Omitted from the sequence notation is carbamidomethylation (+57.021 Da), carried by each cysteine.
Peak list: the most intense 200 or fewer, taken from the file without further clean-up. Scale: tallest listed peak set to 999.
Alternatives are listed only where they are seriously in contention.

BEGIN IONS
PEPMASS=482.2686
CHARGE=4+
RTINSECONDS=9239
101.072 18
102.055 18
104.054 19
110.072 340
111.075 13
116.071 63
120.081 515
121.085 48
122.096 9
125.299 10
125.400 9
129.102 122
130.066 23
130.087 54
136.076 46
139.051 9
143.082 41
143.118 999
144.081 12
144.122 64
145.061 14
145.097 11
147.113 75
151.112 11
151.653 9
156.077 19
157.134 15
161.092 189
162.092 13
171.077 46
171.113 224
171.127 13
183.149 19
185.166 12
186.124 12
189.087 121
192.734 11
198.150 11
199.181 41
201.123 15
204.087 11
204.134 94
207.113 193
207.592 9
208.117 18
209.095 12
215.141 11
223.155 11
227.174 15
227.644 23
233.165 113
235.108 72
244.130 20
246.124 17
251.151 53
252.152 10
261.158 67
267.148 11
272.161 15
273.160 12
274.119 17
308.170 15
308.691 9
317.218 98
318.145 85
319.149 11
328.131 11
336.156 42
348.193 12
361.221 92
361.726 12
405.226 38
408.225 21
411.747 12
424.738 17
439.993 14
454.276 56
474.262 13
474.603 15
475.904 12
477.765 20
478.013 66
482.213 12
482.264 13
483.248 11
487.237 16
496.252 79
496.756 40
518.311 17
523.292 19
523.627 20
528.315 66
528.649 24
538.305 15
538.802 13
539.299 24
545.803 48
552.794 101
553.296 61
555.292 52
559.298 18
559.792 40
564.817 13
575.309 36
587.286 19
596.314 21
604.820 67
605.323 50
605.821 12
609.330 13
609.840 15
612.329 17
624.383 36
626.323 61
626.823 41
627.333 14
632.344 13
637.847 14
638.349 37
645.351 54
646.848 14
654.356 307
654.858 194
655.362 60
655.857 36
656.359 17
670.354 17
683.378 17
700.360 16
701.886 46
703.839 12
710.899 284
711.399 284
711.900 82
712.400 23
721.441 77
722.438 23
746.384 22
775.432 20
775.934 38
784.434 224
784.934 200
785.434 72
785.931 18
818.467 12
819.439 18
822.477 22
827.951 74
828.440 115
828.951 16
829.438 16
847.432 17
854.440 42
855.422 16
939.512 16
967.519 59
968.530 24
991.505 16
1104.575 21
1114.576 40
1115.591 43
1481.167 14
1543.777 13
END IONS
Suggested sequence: GITSFLVDRDTPGLHIGK [very high, 99%]
Mods: none | Elemental formula: C86H140N24O26 | Theoretical neutral mass: 1925.0371 Da | Species: Homo sapiens | Observed mass: 1925.045 Da | Residues the ladder does not order: G1-I2, D8-D10, G13-L14
Peak identities: {"147.113": "y1", "204.134": "y2", "317.218": "y3", "454.276": "y4", "227.644": "y4²⁺", "624.383": "y6", "721.441": "y7", "361.221": "y7²⁺", "822.477": "y8", "411.747": "y8²⁺", "604.820": "y11²⁺", "654.356": "y12²⁺", "710.899": "y13²⁺", "784.434": "y14²⁺", "523.292": "y14³⁺", "827.951": "y15²⁺", "171.113": "b2", "272.161": "b3", "1104.575": "b10", "552.794": "b10²⁺", "129.102": "y1-H2O", "130.087": "y1-NH3", "186.124": "y2-H2O", "538.305": "y10-H2O²⁺", "596.314": "y11-NH3²⁺", "645.351": "y12-H2O²⁺", "701.886": "y13-H2O²⁺", "775.432": "y14-H2O²⁺", "819.439": "y15-NH3²⁺", "143.118": "a2", "477.765": "prec-H2O⁴⁺", "478.013": "prec-NH3⁴⁺", "482.264": "prec⁴⁺", "161.092": "internal TS-CO", "171.077": "internal TS-H2O", "189.087": "internal TS", "207.113": "internal SF-CO", "215.141": "internal IT", "223.155": "internal LH-CO", "233.165": "internal FL-CO", "235.108": "internal SF", "251.151": "internal LH", "261.158": "internal FL", "308.170": "internal GLH", "318.145": "internal TSF-H2O", "336.156": "internal TSF", "348.193": "internal SFL", "405.226": "internal PGLH", "518.311": "internal PGLHI", "110.072": "H immonium", "120.081": "F immonium", "111.075": "H immonium isotope", "121.085": "F immonium isotope", "144.122": "a2 isotope", "208.117": "internal SF-CO isotope", "252.152": "internal LH isotope", "319.149": "internal TSF-H2O isotope", "361.726": "y7²⁺ isotope", "523.627": "y14³⁺ isotope", "538.802": "y10-H2O²⁺ isotope", "553.296": "b10²⁺ isotope", "605.323": "y11²⁺ isotope", "605.821": "y11²⁺ 2nd isotope", "654.858": "y12²⁺ isotope", "655.362": "y12²⁺ 2nd isotope", "711.399": "y13²⁺ isotope", "711.900": "y13²⁺ 2nd isotope", "712.400": "y13²⁺ 3rd isotope", "722.438": "y7 isotope", "775.934": "y14-H2O²⁺ isotope", "784.934": "y14²⁺ isotope", "785.434": "y14²⁺ 2nd isotope", "785.931": "y14²⁺ 3rd isotope"}

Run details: Derived from Homo sapiens. The sample: method: Q Exactive, LC-MS/MS. The digestion used trypsin. Fragmentation mode: HCD.